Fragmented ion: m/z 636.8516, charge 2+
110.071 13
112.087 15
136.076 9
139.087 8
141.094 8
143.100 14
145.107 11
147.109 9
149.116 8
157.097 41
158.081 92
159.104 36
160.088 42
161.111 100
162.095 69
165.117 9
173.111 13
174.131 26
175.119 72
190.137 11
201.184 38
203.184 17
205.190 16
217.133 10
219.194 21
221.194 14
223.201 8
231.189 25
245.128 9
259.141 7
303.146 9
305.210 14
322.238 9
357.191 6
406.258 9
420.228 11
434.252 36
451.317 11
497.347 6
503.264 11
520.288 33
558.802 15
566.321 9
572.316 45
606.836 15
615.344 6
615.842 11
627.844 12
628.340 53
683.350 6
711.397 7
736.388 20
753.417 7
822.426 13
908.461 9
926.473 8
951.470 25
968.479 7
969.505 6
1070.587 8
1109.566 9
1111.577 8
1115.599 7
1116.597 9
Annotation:
* 175.119 = y1
* 520.288 = y4
* 420.228 = y6++
* 434.252 = b1
* 753.417 = b3
* 259.141 = y2-NH3
* 503.264 = y4-NH3
* 822.426 = y6-NH3
* 736.388 = b3-NH3
* 406.258 = a1
* 627.844 = p-H2O++
* 628.340 = p-NH3++
* 112.087 = Imm-R-NH3
* 136.076 = Imm-Y
* 305.210 = cleaved tag
First choice: (itraq8)-EYRPFTR (80%)
Observed mass: 1271.689 Da

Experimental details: Origin (species): Phaeodactylum tricornutum. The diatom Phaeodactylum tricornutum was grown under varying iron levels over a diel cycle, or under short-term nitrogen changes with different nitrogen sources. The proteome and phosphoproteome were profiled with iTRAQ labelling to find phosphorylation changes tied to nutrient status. Experimental condition: material: cells. The proteins were cleaved with trypsin. MS/MS acquired on LTQ Orbitrap Velos.